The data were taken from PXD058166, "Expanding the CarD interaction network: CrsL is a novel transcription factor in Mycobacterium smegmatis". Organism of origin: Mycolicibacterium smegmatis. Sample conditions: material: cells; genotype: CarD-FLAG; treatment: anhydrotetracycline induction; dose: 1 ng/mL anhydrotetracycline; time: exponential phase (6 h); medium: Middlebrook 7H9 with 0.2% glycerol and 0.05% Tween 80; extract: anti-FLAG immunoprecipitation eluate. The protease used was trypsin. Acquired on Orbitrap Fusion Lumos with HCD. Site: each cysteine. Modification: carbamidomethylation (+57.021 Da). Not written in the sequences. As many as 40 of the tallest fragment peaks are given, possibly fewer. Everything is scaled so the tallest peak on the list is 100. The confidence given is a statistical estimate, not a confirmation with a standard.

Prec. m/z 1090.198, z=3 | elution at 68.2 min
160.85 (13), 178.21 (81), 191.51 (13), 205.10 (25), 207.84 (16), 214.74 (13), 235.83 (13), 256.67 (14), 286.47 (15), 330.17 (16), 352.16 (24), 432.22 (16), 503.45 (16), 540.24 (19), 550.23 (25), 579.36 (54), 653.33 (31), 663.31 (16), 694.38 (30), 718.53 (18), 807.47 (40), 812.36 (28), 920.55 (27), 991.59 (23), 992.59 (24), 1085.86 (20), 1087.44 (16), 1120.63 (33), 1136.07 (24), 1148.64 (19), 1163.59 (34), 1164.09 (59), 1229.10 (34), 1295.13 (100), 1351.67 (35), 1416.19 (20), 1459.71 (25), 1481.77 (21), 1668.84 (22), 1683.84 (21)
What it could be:
#1 FGFSEIMMGTLEKDTTSGTDEALLDIYRK [highly likely]
Modified residues: none; Cleavages seen: 10 of 28; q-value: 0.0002; Protein: DNA-directed RNA polymerase subunit beta (rpoB, P60281); Position in protein: 243-271; Organism: Mycolicibacterium smegmatis; Observed mass: 3267.572 Da
Fragment annotation: {"b2": 205.10, "int SEI": 330.17, "b3": 352.16, "b5-H2O": 550.23, "y4": 579.36, "b6-H2O": 663.31, "y5": 694.38, "y6": 807.47, "b7": 812.36, "y7": 920.55, "y8": 991.59, "y8 iso1": 992.59, "y9": 1120.63, "y21²⁺": 1163.59, "y21²⁺ iso1": 1164.09, "y22²⁺": 1229.10}